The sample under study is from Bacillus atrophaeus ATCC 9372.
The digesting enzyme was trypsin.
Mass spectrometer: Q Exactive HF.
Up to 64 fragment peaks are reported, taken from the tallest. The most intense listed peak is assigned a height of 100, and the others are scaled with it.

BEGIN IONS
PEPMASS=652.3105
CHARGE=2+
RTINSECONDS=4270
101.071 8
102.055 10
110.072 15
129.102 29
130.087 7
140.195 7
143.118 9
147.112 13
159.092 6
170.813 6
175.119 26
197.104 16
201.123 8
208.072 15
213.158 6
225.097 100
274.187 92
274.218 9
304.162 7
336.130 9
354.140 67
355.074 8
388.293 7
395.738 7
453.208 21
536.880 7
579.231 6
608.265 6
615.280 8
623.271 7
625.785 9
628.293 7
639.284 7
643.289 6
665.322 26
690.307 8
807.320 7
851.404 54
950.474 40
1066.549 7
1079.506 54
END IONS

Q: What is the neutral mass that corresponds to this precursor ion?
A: 1302.606 Da [(m/z − 1.00728) × 2].

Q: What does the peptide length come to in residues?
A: A total of 10 residues.

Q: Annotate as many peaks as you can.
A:
| m/z | ion |
|---|---|
| 175.119 | y1 +R |
| 274.187 | y2 +V |
| 665.322 | y5 +FED |
| 851.404 | y6 +W |
| 950.474 | y7 +V |
| 1079.506 | y8 +E |
| 225.097 | b2 +SH |
| 354.140 | b3 +E |
| 453.208 | b4 +V |
| 639.284 | b5 +W |
| 336.130 | b3-H2O |
| 197.104 | a2 |
| 102.055 | E immonium |
| 110.072 | H immonium |
| 159.092 | W immonium |

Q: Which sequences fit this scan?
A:
- SHEVWFEDVR | high